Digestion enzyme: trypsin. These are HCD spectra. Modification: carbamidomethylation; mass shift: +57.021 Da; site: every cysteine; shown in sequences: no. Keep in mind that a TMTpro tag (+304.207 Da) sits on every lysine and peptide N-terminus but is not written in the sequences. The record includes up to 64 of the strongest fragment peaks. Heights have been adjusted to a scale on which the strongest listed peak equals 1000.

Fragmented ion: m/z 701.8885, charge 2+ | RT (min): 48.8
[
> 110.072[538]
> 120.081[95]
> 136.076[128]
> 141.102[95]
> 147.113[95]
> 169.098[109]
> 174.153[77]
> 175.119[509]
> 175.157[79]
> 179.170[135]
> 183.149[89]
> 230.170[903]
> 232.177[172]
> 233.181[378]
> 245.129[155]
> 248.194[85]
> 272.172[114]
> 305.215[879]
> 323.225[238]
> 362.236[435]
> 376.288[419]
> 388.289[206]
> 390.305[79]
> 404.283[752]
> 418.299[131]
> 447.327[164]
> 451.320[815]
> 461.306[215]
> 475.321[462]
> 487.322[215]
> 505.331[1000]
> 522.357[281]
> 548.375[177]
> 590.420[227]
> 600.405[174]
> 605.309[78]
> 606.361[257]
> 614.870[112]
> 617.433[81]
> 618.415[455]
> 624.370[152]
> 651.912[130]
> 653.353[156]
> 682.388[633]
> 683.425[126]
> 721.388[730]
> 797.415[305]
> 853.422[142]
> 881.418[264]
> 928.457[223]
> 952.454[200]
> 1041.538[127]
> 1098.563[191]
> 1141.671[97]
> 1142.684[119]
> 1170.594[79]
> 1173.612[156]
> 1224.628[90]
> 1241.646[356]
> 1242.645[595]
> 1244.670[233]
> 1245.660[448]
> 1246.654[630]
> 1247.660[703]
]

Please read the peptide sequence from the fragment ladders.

Charge 2+ and m/z 701.8885 put the neutral mass of the precursor at 1401.762 Da.

The y series goes from the C-terminus, and its starting value is water plus a proton (19.018):
y1 451.320: +432.302 = K(+304.21)
y2 522.357: +71.037 = A
y3 682.388: +160.031 = C(+57.02)
y4 797.415: +115.027 = D
y5 928.457: +131.042 = M
y6 1041.538: +113.081 = L/I
Going from the last y ion to the whole peptide (MH+): 361.23 = G with the terminal +304.21

b series, read from the N-terminus, starting from a proton (1.007):
b1 362.236: +361.229 = G with the terminal +304.21
b2 475.321: +113.085 = L/I
b3 606.361: +131.040 = M
b4 721.388: +115.027 = D
b5 881.418: +160.030 = C(+57.02)
b6 952.454: +71.036 = A
Taking water and the last b ion from MH+ leaves 432.31 = K(+304.21)

The match is GLMDCAK (calculated mass 1401.761 Da). Telling L from I takes more than these masses.

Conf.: 99%
Peaks accounted for: 451.320 is y1 | 522.357 is y2 | 682.388 is y3 | 797.415 is y4 | 928.457 is y5 | 1041.538 is y6 | 362.236 is b1 | 475.321 is b2 | 606.361 is b3 | 721.388 is b4 | 881.418 is b5 | 952.454 is b6 | 505.331 is y2-NH3 | 447.327 is a2 | 853.422 is a5 | 305.215 is cleaved tag